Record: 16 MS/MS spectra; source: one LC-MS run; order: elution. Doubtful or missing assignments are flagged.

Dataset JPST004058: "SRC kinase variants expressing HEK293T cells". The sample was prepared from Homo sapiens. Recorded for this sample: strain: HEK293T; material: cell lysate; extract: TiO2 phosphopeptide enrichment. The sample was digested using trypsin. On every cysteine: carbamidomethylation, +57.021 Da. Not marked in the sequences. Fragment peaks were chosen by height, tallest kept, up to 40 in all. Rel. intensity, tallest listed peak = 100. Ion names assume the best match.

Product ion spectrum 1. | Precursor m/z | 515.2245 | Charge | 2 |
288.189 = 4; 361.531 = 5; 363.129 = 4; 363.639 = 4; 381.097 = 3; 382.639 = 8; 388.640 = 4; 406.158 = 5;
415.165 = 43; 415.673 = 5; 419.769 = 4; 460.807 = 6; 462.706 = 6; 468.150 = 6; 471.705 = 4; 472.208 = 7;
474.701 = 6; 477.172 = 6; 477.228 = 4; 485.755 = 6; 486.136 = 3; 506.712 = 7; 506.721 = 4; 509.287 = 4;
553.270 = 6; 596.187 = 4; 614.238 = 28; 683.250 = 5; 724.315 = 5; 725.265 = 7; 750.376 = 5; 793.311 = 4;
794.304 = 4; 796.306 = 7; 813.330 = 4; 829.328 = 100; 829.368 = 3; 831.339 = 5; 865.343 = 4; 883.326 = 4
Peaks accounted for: none
Shortlist: unknown

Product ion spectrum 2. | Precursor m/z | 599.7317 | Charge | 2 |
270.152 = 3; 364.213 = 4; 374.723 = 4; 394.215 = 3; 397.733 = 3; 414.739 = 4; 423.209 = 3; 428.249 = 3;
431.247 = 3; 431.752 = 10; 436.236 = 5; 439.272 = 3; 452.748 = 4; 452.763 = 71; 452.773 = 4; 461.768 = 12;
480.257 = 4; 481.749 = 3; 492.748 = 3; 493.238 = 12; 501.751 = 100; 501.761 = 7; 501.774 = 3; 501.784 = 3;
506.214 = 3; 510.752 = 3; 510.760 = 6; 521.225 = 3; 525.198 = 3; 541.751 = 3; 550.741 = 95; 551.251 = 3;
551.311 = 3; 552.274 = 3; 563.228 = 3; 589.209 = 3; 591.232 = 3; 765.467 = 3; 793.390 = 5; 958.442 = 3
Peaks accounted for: none
Shortlist: not identified

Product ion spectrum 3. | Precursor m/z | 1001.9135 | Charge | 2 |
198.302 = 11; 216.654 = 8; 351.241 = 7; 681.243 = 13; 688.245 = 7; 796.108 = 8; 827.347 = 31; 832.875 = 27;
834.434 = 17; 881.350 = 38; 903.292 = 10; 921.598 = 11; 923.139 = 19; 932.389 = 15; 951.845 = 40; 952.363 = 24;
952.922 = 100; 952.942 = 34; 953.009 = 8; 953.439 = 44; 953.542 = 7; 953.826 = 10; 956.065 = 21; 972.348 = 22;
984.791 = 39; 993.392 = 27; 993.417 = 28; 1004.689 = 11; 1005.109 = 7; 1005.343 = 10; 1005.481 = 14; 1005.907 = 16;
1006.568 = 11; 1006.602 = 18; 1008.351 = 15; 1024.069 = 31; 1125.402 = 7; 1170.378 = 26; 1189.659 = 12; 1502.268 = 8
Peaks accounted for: none
Shortlist: no confident match

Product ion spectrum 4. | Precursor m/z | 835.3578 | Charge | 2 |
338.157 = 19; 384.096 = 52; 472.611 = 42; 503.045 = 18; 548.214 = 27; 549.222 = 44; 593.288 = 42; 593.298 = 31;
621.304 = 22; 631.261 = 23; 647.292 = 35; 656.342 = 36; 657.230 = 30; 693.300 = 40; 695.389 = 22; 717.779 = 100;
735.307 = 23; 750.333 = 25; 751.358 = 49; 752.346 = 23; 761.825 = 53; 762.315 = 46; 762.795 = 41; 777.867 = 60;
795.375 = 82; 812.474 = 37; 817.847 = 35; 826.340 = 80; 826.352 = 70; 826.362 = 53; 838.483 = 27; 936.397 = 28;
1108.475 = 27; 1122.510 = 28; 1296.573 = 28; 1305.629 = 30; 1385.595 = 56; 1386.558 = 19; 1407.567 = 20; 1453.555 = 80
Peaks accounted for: 338.157 = b3-H2O | 548.214 = y4 | 593.298 = a5 | 621.304 = b5 | 647.292 = y5 | 693.300 = y12++ | 717.779 = b12-H2O++ | 750.333 = b6 | 761.825 = y13++ | 762.315 = b13++ | 826.352 = prec-H2O++ | 936.397 = b8 | 1122.510 = b10 | 1385.595 = y12
Shortlist:
1. FHAQHEGESVSY[Phospho]AK, 0.99

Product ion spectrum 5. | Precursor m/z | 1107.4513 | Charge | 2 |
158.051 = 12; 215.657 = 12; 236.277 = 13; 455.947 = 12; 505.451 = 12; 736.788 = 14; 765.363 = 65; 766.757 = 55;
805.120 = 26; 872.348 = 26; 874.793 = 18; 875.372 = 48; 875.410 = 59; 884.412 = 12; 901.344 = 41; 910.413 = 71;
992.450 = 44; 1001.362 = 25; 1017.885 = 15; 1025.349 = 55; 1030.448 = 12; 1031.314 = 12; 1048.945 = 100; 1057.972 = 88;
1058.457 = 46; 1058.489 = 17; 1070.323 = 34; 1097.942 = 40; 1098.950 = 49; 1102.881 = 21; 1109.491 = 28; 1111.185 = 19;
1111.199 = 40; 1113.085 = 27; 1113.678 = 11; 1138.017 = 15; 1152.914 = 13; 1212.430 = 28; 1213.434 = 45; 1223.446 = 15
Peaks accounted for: none
Shortlist: none found

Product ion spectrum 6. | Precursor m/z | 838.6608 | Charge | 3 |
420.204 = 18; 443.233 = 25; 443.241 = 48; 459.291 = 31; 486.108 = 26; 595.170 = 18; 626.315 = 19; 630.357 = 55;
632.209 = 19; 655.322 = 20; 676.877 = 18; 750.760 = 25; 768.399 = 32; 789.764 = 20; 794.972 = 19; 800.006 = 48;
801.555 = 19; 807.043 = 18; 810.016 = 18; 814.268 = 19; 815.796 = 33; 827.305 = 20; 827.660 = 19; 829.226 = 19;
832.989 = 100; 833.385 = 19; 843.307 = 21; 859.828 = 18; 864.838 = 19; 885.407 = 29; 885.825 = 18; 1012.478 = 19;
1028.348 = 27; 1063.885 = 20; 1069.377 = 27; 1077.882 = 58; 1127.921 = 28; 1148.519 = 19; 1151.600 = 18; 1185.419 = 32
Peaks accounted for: none
Shortlist: none found

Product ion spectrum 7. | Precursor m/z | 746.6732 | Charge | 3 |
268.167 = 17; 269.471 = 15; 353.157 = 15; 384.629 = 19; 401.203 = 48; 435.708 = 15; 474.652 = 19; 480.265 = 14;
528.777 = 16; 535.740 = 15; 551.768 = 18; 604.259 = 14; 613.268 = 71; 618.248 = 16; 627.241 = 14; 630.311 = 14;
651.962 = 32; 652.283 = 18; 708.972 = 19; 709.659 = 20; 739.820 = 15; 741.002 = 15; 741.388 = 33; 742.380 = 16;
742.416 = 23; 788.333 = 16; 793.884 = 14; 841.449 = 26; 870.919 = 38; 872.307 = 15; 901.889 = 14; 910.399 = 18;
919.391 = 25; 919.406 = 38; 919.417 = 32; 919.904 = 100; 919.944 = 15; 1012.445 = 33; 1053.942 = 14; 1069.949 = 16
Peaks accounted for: none
Shortlist: no peptide assigned

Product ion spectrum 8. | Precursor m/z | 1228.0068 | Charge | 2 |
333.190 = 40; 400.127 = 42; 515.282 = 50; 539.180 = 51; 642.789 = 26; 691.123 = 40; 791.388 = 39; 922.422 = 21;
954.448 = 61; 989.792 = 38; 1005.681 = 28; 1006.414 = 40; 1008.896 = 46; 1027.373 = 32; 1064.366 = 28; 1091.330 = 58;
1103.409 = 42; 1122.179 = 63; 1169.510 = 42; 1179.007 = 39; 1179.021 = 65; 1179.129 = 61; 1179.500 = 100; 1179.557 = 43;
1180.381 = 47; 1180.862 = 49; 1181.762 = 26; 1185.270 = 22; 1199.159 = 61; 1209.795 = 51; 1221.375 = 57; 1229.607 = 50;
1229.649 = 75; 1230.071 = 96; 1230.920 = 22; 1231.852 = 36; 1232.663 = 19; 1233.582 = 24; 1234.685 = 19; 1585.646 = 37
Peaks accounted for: none
Shortlist: no peptide assigned

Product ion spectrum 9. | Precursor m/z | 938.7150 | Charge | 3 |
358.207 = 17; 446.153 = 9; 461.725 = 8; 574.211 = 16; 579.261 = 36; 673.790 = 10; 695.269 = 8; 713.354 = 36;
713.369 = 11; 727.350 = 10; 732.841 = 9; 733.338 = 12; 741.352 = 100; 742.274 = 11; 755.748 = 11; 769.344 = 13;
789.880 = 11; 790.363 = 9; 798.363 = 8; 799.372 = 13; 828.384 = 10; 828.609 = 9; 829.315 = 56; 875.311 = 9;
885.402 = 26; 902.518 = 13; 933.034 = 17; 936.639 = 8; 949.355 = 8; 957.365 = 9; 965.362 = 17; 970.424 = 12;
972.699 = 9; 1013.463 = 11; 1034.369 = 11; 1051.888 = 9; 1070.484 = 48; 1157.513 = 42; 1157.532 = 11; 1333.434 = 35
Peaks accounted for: 358.207 = y3 | 574.211 = b5 | 579.261 = y12++ | 713.354 = y7 | 732.841 = y15-NH3++ | 733.338 = y15-NH3++ isotope | 741.352 = y15++ | 742.274 = b6-H2O | 798.363 = y16++ | 828.384 = y8 | 875.311 = b7 | 885.402 = y9 | 933.034 = prec-NH3+++ | 1013.463 = y10 | 1070.484 = y11 | 1157.513 = y12 | 1333.434 = b10
Shortlist:
1. NDQDTWDY[Phospho]TNPNLSGQGDPGSNPNK, 0.90

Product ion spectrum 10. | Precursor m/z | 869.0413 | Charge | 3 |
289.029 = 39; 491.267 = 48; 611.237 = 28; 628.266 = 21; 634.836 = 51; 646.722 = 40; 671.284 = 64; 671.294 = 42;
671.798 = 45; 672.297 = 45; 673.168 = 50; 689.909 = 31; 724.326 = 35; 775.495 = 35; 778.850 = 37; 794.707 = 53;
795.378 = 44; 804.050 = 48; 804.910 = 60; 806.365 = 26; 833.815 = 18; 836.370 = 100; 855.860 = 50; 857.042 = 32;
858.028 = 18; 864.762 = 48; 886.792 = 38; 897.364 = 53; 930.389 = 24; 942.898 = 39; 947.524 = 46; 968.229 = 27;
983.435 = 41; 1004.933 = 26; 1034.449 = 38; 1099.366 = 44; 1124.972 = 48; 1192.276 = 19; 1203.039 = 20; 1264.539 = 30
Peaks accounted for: none
Shortlist: unidentified

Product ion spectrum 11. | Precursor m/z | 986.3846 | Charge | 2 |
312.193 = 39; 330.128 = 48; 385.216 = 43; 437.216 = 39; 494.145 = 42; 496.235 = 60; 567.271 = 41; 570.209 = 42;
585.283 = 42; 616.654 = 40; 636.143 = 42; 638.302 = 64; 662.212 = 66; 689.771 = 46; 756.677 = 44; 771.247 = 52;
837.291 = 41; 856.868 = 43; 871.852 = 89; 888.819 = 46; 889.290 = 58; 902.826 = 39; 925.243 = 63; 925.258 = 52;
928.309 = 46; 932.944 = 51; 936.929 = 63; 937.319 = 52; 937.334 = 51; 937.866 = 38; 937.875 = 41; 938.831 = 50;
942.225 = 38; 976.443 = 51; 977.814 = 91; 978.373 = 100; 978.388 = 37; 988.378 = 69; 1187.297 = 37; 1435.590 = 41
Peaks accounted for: 385.216 = b3 | 496.235 = y4 | 689.771 = b10-H3PO4++
Shortlist:
1. VRENNY[Phospho]T[Phospho]YEFDFSK, 0.25
2. VRENNYT[Phospho]Y[Phospho]EFDFSK, 0.15
3. VRENNY[Phospho]TY[Phospho]EFDFSK, 0.15

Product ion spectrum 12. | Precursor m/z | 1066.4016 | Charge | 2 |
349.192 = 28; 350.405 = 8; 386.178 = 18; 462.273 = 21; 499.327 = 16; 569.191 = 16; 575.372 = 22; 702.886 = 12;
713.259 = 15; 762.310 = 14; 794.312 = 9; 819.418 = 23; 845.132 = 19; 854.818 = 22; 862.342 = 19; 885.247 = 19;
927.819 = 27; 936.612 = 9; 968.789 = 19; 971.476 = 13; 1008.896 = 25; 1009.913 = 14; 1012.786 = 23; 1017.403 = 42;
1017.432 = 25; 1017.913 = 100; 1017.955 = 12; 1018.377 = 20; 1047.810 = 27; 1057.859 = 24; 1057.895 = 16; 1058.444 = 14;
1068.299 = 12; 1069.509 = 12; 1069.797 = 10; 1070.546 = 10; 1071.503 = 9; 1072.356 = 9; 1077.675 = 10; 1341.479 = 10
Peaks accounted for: 349.192 = y3 | 386.178 = b3 | 462.273 = y4 | 819.418 = y7 | 927.819 = b15++ | 1017.403 = prec-H3PO4++ | 1017.913 = prec-H3PO4++ isotope | 1057.895 = prec-NH3++
Shortlist:
1. NDREY[Phospho]DS[Phospho]GDTDEIIAMK, 0.55
2. NDREY[Phospho]DSGDT[Phospho]DEIIAMK, 0.15
3. NDREYDS[Phospho]GDT[Phospho]DEIIAMK, 0.15

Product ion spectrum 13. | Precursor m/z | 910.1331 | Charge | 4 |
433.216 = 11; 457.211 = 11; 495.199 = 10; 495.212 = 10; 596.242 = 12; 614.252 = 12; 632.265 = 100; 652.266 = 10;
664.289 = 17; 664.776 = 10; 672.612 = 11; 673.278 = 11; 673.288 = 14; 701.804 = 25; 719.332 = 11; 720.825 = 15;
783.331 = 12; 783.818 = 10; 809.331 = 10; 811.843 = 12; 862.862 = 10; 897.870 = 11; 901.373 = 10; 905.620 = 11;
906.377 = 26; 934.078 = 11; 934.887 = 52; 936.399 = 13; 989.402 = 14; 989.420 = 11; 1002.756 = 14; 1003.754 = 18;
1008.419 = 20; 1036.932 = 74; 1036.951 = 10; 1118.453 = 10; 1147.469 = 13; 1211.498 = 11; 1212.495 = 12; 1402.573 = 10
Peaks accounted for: 457.211 = internal PMEV | 614.252 = b7-H2O | 632.265 = b7 | 672.612 = y19+++ | 719.332 = y13++ | 862.862 = y16++ | 897.870 = y17-NH3++ | 905.620 = prec-H2O++++ | 906.377 = y17++ | 934.887 = y18++ | 989.402 = b10 | 1002.756 = y28+++ | 1008.419 = y19++ | 1036.932 = y20++ | 1118.453 = y21++ | 1211.498 = y23++ | 1402.573 = b14
Shortlist:
1. QGSGSSQPMEVQEGYGFGSGDDPY[Phospho]SSAEPHVSGVK, 0.85

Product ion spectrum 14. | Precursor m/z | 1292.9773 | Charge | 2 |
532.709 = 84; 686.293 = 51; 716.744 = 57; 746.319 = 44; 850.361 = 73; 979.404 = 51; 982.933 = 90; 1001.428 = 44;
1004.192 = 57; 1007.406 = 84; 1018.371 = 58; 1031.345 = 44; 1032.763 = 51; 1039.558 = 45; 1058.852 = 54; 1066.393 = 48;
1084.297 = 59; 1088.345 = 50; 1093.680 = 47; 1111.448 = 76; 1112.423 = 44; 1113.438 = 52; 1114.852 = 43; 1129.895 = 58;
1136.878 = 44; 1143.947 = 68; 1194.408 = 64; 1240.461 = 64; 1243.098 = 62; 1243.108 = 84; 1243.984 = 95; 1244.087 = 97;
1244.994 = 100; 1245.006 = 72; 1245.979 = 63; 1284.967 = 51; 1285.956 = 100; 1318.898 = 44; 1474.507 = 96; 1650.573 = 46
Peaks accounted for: 686.293 = b5 | 1007.406 = b8 | 1111.448 = y9 | 1143.947 = y19-H3PO4++ | 1240.461 = y10 | 1243.984 = prec-H3PO4++ | 1474.507 = b12
Shortlist:
1. TVIEY[Phospho]YSAS[Phospho]NGEPDEDAYDMR, 0.20
2. TVIEYY[Phospho]SAS[Phospho]NGEPDEDAYDMR, 0.15
3. TVIEY[Phospho]Y[Phospho]SASNGEPDEDAYDMR, 0.15
4. T[Phospho]VIEYYSAS[Phospho]NGEPDEDAYDMR, 0.10

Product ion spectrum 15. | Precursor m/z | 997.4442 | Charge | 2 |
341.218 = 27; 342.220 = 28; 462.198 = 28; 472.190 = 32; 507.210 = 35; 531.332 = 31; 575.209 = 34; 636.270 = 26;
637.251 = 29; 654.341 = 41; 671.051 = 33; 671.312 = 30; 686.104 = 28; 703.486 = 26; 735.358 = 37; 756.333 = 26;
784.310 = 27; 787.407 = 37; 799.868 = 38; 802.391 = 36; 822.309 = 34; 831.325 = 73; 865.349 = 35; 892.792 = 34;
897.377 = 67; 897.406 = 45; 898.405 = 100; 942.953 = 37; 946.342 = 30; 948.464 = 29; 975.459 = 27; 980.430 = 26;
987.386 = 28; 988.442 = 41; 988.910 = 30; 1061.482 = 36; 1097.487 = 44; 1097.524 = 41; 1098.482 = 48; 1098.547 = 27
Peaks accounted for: 341.218 = y3 | 507.210 = internal TEEF | 637.251 = b5 | 654.341 = y6 | 784.310 = b6 | 799.868 = y13-NH3++ | 897.377 = y7 | 897.406 = b7 | 948.464 = prec-H3PO4++ | 980.430 = b8-H2O | 988.442 = prec-H2O++ | 1097.487 = y9 | 1097.524 = b9 | 1098.482 = y9 isotope
Shortlist:
1. YNTEEFITVY[Phospho]PTDPPK, 0.90

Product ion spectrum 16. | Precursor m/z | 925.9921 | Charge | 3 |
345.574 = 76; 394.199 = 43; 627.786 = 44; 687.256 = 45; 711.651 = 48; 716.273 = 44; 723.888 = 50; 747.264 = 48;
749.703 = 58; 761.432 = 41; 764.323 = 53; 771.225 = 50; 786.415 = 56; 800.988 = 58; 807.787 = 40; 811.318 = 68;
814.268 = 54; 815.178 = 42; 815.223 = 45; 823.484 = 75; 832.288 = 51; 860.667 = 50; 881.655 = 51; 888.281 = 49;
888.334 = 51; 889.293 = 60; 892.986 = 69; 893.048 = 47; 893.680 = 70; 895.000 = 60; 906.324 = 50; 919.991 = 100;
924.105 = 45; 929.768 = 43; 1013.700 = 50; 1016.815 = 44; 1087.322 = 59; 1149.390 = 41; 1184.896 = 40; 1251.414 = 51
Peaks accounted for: none
Shortlist: no confident match